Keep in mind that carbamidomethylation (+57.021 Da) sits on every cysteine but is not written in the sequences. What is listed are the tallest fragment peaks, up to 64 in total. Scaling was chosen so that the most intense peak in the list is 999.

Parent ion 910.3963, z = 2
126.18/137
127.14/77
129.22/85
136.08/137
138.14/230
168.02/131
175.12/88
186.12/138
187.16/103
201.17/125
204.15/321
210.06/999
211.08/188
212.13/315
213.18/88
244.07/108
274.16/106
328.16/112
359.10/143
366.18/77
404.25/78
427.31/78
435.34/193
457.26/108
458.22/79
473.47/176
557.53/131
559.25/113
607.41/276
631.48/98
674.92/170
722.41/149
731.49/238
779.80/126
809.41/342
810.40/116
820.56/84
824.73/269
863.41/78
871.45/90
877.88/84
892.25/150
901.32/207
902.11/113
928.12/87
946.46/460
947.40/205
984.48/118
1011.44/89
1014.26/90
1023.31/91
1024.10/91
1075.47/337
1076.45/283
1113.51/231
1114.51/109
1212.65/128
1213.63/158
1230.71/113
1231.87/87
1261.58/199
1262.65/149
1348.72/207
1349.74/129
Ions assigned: y1 175.12, y3 435.34, y5 607.41, y6 722.41, y7 809.41, y8 946.46, y9 1075.47, y10 1261.58, y10(2+) 631.48, y11 1348.72, y11(2+) 674.92, y12(2+) 731.49, b4 359.10, b6 559.25, b9 1011.44, b11 1213.63, b3-H2O 212.13, p-H2O(2+) 901.32, y7 iso1 810.40, y8 iso1 947.40, y9 iso1 1076.45, y10 iso1 1262.65, y11 iso1 1349.74
Assignment: GDGELSWEHSDGDIFR (almost certain)
Theoretical neutral mass: 1818.7809 Da
Error: -1.6 ppm
Explained intensity: 44%
Backbone bonds with an ion: 10 of 15
Organism: Homo sapiens

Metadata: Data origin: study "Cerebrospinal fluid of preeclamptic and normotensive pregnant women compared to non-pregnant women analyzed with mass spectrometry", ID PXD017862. The sample was sourced from Homo sapiens. Conditions of this sample: material: cerebrospinal fluid; clinical group: preeclampsia. Protease: trypsin. For these measurements the instrument was Orbitrap Fusion Lumos. Low-resolution MS/MS; allow 0.5 m/z on fragment masses.